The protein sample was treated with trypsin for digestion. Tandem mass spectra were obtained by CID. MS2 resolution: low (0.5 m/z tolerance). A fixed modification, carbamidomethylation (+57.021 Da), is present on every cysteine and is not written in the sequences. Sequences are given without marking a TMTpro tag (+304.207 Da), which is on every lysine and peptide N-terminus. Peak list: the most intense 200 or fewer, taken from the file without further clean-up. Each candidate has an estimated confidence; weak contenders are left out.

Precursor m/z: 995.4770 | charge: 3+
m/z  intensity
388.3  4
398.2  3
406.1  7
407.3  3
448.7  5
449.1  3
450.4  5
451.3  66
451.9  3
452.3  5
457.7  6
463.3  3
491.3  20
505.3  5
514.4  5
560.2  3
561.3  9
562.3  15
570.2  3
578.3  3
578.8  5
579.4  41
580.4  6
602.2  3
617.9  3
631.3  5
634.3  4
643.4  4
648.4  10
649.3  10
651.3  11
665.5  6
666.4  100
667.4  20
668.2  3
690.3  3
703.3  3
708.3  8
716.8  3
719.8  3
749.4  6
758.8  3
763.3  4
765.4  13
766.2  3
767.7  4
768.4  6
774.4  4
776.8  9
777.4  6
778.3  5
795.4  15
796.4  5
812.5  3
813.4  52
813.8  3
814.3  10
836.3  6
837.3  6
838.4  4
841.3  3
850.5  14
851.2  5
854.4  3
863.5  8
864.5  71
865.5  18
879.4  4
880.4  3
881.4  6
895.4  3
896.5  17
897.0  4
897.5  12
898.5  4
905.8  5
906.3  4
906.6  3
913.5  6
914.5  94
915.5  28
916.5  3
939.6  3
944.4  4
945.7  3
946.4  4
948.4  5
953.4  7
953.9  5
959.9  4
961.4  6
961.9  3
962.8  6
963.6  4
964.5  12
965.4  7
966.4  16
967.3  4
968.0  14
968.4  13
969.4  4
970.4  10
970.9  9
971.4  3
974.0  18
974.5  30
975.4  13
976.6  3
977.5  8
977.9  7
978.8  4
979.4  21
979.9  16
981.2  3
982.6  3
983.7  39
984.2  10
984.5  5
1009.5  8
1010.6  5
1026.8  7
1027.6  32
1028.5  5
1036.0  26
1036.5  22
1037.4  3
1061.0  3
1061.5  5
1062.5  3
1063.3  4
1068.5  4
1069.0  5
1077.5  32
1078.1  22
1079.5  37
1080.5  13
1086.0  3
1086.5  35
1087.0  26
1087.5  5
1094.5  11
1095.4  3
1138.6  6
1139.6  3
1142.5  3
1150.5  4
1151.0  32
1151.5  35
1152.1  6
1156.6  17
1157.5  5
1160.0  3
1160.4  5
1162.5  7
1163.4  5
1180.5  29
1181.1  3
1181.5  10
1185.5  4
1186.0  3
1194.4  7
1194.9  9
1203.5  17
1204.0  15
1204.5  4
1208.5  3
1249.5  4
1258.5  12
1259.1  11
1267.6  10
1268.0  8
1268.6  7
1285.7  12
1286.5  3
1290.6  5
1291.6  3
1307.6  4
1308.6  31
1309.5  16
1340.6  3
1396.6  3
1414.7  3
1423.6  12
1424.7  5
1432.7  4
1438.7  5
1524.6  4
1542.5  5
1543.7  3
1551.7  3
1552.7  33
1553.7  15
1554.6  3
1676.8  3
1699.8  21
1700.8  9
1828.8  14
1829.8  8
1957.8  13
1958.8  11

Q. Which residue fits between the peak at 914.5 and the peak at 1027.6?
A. gap=113.1; residue=leucine or isoleucine (L/I); residue mass=113.1

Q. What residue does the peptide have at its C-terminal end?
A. Lysine (K)

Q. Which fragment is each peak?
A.
y1 +K 451.3
y2 +Q 579.4
y3 +S 666.4
y4 +M(+15.99) 813.4
y5 +T 914.5
y6 +L 1027.6
y7 +E 1156.6
y8 +E 1285.7
y9 +F 1432.7
y11 +DE 1676.8
y15++ 1061.0
b1 +W 491.3
b2 +C 651.3
b3 +N 765.4
b4 +V 864.5
b6 +QS 1079.5
b7 +T 1180.5
b8 +Q 1308.6
b9 +D 1423.6
b10 +E 1552.7
b10++ 776.8
b11 +F 1699.8
b11++ 850.5
b12 +E 1828.8
b13 +E 1957.8
b13++ 979.4
b14++ +L 1036.0
b15++ +T 1086.5
b17++ +M(+15.99)S 1203.5
b18++ +Q 1268.0
y2-H2O 561.3
y2-NH3 562.3
y3-H2O 648.4
y4-H2O 795.4
y5-H2O 896.5
y6-H2O 1009.5
y7-H2O 1138.6
b5-H2O 974.5
b8-H2O 1290.6
b13-H2O++ 970.4
b15-H2O++ 1077.5
b16-H2O++ 1151.0
b18-H2O++ 1258.5
a1 463.3
a5 964.5
y2 isotope 580.4
y3 isotope 667.4
b3 isotope 766.2
b4 isotope 865.5
y5 isotope 915.5
b5-H2O isotope 975.4
y6 isotope 1028.5
b6 isotope 1080.5
y7 isotope 1157.5
y8 isotope 1286.5
b8 isotope 1309.5
b9 isotope 1424.7
b10 isotope 1553.7
b11 isotope 1700.8
b12 isotope 1829.8
b13 isotope 1958.8

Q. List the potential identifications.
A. WCNVQSTQDEFEELTM(+15.99)SQK - secure, 99%

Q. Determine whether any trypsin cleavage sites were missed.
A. Zero.

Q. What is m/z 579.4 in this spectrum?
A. Ion y2 is the peak at m/z 579.4: the last 2 residues (QK), charge 1+.

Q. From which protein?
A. Deoxycytidine kinase (DCK, P27707), residues 58 to 76.